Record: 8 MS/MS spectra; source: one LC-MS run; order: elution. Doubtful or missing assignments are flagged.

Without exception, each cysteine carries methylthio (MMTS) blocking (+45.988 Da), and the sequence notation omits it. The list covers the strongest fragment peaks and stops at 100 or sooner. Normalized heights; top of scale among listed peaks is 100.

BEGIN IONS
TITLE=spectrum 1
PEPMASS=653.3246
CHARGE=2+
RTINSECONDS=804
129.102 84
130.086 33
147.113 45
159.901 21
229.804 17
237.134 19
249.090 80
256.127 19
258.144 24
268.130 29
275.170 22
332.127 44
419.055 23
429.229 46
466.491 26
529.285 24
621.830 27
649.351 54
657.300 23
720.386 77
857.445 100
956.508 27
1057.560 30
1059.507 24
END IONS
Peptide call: unknown

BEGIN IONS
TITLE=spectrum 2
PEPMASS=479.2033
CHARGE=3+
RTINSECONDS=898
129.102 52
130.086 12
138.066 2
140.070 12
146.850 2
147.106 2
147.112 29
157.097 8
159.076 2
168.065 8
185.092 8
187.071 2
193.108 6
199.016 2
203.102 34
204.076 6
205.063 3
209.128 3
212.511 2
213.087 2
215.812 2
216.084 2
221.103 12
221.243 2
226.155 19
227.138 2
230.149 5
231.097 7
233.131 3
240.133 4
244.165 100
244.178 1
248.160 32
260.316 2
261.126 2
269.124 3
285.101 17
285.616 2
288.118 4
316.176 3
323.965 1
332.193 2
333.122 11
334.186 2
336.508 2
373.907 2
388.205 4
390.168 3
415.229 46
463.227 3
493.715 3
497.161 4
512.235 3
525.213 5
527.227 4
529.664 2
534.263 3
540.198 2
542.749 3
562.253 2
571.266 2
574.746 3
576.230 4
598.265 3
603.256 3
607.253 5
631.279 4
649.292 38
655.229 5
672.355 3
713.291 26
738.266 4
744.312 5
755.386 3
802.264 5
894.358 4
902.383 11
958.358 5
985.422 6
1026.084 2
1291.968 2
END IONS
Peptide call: TEGVM(+15.99)GTHDEDTK, probability 0.98
Modifications: oxidation on M5 | Chemical formula: C56H90N16O26S
Matched peaks:
| m/z | ion |
|---|---|
| 129.102 | y1-18 |
| 203.102 | a2 |
| 248.160 | y2 |
| 147.112 | y1 |
| 130.086 | y1-17 |
| 902.383 | y8 |
| 231.097 | b2 |
| 985.422 | y9-64 |
| 744.312 | y6 |
| 607.253 | y5 |
| 230.149 | y2-18 |
| 525.213 | y9^2+ |
| 497.161 | int. HDED |
| 288.118 | b3 |
| 574.746 | y10^2+ |
| 542.749 | y10-64^2+ |
| 603.256 | y11^2+ |
| 213.087 | b2-18 |

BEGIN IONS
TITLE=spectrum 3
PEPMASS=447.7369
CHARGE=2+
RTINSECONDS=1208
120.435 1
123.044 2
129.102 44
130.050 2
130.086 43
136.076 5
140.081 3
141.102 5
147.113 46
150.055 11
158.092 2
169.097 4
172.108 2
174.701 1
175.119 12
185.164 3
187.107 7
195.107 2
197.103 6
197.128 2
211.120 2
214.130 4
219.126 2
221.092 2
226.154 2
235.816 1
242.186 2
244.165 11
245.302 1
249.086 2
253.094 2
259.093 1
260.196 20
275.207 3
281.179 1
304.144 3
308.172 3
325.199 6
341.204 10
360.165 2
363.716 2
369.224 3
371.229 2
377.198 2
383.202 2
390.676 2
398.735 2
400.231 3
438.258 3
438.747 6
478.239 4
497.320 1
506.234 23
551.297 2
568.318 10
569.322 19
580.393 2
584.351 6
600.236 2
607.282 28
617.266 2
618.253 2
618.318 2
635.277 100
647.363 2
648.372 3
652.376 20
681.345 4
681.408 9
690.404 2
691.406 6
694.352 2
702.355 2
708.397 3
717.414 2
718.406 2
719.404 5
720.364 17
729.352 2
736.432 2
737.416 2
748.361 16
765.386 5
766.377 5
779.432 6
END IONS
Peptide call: GRYEEIK, probability 0.85
Modifications: none | Chemical formula: C39H63N11O13
Matched peaks:
| m/z | ion |
|---|---|
| 635.277 | b5 |
| 147.113 | y1 |
| 129.102 | y1-18 |
| 130.086 | y1-17 |
| 607.282 | a5 |
| 506.234 | b4 |
| 260.196 | y2 |
| 720.364 | a6 |
| 748.361 | b6 |
| 197.103 | b2-17 |
| 136.076 | immonium Y |
| 478.239 | a4 |
| 214.130 | b2 |
| 681.345 | y5 |
| 242.186 | y2-18 |
| 617.266 | b5-18 |
| 360.165 | b3-17 |
| 371.229 | y3-18 |
| 618.253 | b5-17 |
| 259.093 | int. EE |

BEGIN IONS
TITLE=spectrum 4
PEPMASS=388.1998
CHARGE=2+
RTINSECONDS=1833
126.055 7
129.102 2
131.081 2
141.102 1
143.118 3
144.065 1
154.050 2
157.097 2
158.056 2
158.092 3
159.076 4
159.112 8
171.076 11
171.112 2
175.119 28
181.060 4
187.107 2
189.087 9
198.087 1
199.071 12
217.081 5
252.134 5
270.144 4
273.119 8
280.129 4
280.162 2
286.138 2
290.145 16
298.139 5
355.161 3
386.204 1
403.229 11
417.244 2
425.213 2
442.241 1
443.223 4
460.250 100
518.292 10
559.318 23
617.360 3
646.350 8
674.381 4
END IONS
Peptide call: ESVGLDR, probability 0.98
Modifications: none | Chemical formula: C31H54N10O13
Matched peaks:
| m/z | ion |
|---|---|
| 460.250 | y4 |
| 175.119 | y1 |
| 559.318 | y5 |
| 290.145 | y2 |
| 199.071 | b2-18 |
| 403.229 | y3 |
| 189.087 | a2 |
| 646.350 | y6 |
| 273.119 | y2-17 |
| 159.112 | int. SV-28 |
| 217.081 | b2 |
| 298.139 | b3-18 |
| 443.223 | y4-17 |
| 143.118 | int. GL-28 |
| 158.092 | y1-17 |
| 355.161 | b4-18 |
| 171.112 | int. GL |
| 187.107 | int. SV |
| 157.097 | int. VG |
| 280.162 | y5^2+ |
| 129.102 | int. VG-28 |
| 286.138 | int. GLD |
| 386.204 | y3-17 |
| 442.241 | y4-18 |

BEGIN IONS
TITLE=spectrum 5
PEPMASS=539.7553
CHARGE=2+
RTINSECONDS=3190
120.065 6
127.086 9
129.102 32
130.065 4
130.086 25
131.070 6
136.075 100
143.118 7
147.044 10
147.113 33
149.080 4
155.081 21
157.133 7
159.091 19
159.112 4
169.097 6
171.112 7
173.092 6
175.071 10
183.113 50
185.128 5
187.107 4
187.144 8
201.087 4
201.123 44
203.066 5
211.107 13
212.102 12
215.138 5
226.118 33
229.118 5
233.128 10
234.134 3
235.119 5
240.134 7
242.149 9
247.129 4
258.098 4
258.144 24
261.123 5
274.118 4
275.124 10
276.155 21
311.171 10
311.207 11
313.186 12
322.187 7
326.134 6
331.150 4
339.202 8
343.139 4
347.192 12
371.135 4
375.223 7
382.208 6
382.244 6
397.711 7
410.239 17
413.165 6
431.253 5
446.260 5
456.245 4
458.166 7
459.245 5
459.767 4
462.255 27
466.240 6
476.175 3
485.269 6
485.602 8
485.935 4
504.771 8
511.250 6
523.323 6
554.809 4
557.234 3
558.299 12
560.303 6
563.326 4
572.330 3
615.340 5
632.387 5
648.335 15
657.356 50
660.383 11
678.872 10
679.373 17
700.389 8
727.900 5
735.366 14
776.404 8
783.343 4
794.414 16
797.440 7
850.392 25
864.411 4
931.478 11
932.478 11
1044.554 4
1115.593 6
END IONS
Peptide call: EVDSWSVEK, probability 0.99
Modifications: none | Chemical formula: C47H71N11O18
Matched peaks:
| m/z | ion |
|---|---|
| 201.123 | a2 |
| 147.113 | y1 |
| 129.102 | y1-18 |
| 462.255 | y4 |
| 850.392 | y7 |
| 130.086 | y1-17 |
| 258.144 | y2-18 |
| 276.155 | y2 |
| 159.091 | immonium W |
| 648.335 | y5 |
| 735.366 | y6 |
| 211.107 | b2-18 |
| 375.223 | y3 |
| 326.134 | b3-18 |
| 413.165 | b4-18 |
| 229.118 | b2 |
| 476.175 | int. DSWS |

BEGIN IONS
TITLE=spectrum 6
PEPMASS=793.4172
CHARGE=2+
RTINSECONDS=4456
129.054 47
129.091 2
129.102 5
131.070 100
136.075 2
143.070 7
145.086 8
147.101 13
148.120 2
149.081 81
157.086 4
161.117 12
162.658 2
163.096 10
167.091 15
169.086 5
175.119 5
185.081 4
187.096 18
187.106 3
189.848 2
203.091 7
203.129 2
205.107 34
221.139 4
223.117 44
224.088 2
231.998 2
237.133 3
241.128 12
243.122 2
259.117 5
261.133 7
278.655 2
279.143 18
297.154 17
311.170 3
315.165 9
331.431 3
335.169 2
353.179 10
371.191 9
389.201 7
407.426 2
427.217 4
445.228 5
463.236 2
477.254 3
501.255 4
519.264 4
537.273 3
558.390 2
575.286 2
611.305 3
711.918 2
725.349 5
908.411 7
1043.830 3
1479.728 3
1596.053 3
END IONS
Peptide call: unknown

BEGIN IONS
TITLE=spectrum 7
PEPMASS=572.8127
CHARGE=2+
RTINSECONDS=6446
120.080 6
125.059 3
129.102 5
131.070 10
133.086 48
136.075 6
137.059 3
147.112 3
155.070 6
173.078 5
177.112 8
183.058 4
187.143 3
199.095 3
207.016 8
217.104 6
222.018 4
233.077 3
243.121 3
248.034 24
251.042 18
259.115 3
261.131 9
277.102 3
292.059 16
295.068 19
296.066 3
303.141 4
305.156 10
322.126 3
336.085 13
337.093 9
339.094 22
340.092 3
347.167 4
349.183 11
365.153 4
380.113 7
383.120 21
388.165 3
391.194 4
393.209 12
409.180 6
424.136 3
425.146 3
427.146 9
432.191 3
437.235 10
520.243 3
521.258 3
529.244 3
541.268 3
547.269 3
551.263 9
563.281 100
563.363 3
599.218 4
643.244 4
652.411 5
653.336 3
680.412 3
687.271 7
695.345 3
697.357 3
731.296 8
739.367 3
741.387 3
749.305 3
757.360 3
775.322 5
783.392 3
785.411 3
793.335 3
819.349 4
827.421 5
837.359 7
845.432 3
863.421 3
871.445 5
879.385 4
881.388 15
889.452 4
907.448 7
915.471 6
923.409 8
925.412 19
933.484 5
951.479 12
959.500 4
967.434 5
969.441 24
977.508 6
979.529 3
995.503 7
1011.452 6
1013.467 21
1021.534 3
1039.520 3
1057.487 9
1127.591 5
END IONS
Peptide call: unassigned

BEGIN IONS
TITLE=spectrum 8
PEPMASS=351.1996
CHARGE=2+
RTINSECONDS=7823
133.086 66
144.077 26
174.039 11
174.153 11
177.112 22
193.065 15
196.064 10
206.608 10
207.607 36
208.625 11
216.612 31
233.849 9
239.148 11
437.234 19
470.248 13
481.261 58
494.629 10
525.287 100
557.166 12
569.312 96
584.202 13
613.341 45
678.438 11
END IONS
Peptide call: unidentified

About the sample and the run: Species of origin: Marchantia polymorpha. Protease used: trypsin. Tandem mass spectra were obtained on Orbitrap Exploris 480 by means of HCD fragmentation.